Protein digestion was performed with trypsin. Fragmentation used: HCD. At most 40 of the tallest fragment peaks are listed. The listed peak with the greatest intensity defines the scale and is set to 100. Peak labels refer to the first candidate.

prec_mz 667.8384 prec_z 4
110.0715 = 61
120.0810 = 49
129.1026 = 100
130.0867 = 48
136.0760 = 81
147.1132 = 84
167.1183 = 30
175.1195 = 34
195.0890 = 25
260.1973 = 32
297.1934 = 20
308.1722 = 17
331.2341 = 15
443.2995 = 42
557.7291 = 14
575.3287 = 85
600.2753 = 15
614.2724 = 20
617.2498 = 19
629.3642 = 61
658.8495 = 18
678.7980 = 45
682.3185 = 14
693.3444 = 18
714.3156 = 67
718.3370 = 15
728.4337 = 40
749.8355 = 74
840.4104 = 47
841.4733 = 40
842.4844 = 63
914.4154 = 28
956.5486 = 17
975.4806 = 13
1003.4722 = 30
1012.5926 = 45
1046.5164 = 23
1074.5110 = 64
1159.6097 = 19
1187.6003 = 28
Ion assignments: y1 +K at 147.1132 | y4 +PAK at 443.2995 | y6 +GE at 629.3642 | y7 +V at 728.4337 | y9 +DL at 956.5486 | b5 at 617.2498 | b9 2+ at 557.7291 | b10 2+ +I at 614.2724 | b11 2+ +E at 678.7980 | b12 2+ +A at 714.3156 | b13 2+ +A at 749.8355 | b16 2+ +LTD at 914.4154 | y1-H2O at 129.1026 | y1-NH3 at 130.0867 | internal-PAK at 297.1934 | H immonium at 110.0715
Assignment: TDREDVHM[+15.9949]NIEAALTDLVGEPAKK [99%]
Elemental formula: C112H186N32O41S
Calculated monoisotopic mass: 2667.3174 Da
Error: +2.7 ppm
Share of listed intensity explained: 47%
Bond coverage: 12 of 23
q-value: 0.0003
Precursor neutral mass: 2667.324 Da
Order not shown by the fragments: T1-D5, V6-N9, L14-T15, G19-E20, P21-K23